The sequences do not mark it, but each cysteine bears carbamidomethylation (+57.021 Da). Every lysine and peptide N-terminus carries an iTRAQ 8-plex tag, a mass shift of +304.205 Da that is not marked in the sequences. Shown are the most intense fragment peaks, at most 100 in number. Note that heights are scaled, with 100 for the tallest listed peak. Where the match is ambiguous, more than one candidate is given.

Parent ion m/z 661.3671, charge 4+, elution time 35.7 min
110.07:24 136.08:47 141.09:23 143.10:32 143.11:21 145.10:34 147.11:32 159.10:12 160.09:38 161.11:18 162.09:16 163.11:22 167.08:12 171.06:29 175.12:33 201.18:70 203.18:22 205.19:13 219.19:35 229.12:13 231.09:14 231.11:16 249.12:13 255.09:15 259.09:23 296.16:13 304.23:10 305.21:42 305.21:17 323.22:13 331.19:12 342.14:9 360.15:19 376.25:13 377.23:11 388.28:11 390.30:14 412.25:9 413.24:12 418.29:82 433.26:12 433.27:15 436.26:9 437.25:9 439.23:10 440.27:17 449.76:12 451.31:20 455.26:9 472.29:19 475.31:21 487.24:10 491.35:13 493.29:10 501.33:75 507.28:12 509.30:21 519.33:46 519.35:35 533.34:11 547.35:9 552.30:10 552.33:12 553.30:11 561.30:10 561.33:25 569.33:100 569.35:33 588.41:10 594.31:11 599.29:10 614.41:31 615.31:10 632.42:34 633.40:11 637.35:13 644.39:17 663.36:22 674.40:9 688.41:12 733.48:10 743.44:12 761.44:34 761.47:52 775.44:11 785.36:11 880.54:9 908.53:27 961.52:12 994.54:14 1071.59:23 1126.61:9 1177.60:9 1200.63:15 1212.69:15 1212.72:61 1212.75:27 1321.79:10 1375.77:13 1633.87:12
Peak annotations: 136.08: Imm-Y, 175.12: y1, 305.21: tag ion, 390.30: a1, 418.29: b1, 455.26: y4-NH3, 472.29: y4, 491.35: a2, 501.33: y6++, 519.35: b2, 569.33: y5, 614.41: b3-H2O, 632.42: b3, 688.41: y9++, 761.47: b4, 880.54: a5, 908.53: b5, 1212.72: y8, 1633.87: y11
ID: LTIEFTEEYPNKPPTVR (99%)
PTMs: only the fixed ones | Monoisotopic mass: 2641.4577 Da | Error: -6.9 ppm | Bonds covered: 12 of 16 | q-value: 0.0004 | Species: Mus musculus

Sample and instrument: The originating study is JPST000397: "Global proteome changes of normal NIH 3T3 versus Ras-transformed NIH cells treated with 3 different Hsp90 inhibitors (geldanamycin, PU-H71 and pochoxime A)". The sample analysed here came from Mus musculus. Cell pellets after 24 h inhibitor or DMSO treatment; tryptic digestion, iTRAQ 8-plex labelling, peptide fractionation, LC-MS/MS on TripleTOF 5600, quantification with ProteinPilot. Experimental condition: material: cultured fibroblast cells; time: 24 h treatment; medium: DMEM with 10% fetal bovine serum; mixed in run: normal NIH-3T3 and Ras-transformed NIH-3T3 cells treated with vehicle (DMSO), geldanamycin, PU-H71 or pochoxime A. Digestion protease: trypsin. The instrument used was TripleTOF 5600.